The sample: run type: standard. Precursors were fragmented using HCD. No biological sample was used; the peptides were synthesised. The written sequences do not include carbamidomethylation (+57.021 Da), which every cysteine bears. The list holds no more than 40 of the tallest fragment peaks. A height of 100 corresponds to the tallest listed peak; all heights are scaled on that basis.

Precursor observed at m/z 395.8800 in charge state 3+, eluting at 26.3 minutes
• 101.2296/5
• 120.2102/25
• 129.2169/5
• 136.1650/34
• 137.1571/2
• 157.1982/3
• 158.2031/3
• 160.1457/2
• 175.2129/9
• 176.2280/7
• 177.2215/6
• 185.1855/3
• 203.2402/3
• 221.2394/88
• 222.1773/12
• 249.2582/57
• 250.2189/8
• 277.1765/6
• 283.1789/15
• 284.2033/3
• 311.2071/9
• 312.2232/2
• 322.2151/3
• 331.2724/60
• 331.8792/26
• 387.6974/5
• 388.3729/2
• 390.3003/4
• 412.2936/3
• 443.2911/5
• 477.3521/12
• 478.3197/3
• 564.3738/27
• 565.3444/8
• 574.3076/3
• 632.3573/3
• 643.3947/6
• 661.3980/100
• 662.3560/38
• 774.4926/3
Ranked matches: {"TFYIPSSSKR": 0.60}
Neutral mass: 1184.618 Da
Annotation: no ion series assigned